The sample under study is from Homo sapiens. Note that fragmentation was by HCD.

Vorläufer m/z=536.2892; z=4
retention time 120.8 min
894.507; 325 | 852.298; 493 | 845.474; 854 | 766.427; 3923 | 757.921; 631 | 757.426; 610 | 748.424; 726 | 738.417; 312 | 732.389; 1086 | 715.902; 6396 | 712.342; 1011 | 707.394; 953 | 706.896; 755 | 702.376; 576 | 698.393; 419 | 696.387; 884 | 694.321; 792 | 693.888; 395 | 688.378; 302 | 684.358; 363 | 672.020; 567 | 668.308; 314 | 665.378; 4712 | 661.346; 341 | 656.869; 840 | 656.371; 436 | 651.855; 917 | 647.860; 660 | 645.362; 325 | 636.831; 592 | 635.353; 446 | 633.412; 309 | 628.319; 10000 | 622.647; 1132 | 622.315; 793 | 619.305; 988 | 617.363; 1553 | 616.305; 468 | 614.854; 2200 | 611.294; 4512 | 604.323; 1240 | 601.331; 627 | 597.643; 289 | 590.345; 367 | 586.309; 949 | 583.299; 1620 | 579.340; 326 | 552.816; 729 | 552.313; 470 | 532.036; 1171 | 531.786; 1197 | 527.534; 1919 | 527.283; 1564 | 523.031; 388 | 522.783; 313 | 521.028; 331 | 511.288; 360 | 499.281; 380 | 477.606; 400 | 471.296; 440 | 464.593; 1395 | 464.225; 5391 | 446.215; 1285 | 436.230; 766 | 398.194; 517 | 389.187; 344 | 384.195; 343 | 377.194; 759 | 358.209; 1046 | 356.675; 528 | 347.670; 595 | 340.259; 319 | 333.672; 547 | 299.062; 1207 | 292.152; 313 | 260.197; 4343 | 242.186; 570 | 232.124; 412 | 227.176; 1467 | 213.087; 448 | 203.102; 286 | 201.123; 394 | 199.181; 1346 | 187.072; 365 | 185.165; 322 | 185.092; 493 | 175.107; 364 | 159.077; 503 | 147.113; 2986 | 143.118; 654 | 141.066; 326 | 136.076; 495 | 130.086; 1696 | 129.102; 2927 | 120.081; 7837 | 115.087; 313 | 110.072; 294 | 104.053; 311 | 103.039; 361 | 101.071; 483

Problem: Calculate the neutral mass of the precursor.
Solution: That works out to 2141.128 Da: (m/z − 1.00728) × 4.

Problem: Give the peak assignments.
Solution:
147.113  y1
260.197  y2
579.340  y9^2+
614.854  y10^2+
665.378  y11^2+
715.902  y12^2+
477.606  y12^3+
766.427  y13^2+
511.288  y13^3+
377.194  b3
464.225  b4
611.294  b5
712.342  b6
356.675  b6^2+
628.319  b16^3+
129.102  y1-H2O
130.086  y1-NH3
242.186  y2-H2O
656.371  y11-H2O^2+
656.869  y11-NH3^2+
706.896  y12-H2O^2+
707.394  y12-NH3^2+
757.426  y13-H2O^2+
446.215  b4-H2O
347.670  b6-H2O^2+
398.194  b7-H2O^2+
436.230  a4
583.299  a5
531.786  parent-H2O^4+
532.036  parent-NH3^4+
175.107  internal TT-CO
185.092  internal TT-H2O
203.102  internal TT
120.081  imm(F)
136.076  imm(Y)
757.921  y13-H2O^2+ isotope

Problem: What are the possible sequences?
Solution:
1. RGYSFTTTAEREIVRDIK | 0.99

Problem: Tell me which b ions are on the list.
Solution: b3, b4, b5, b6 and b16.

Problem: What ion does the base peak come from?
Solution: The peak at m/z 628.319 comes from b16^3+, that is, the first 16 residues (RGYSFTTTAEREIVRD), charge 3+.

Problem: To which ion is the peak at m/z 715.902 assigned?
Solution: The peak at m/z 715.902 is y12^2+: the last 12 residues (TTAEREIVRDIK), charge 2+.